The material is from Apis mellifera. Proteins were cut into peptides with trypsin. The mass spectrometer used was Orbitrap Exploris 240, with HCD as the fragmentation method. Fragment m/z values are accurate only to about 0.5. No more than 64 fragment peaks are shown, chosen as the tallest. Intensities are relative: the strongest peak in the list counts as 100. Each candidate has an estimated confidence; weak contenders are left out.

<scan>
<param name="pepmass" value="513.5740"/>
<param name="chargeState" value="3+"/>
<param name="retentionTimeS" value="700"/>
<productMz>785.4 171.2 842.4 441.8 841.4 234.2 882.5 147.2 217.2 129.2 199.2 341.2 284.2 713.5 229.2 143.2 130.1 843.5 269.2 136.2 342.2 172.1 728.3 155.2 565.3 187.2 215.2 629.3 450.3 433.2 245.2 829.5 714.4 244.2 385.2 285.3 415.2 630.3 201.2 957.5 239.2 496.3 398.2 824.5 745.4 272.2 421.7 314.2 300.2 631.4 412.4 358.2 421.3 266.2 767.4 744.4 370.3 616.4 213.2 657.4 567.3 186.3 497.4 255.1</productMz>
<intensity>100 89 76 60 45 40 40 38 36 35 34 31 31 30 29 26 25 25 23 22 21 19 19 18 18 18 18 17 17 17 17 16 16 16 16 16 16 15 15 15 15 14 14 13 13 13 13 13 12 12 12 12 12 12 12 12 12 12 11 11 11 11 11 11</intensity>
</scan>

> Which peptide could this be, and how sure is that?
1. LGIGGNADPDDETHK | confident

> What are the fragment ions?
ion	m/z
b2	171.2
y7	841.4
y1	147.2
y1-H2O	129.2
b4	341.2
y2 or b3	284.2
y14++	713.5
b7-H2O	565.3
y5	629.3
y3	385.2
y4-H2O	496.3
b5 or b9++	398.2
y7++	421.3
b3-H2O or y2-H2O	266.2
y6	744.4
a5	370.3

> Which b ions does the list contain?
b2 and b4.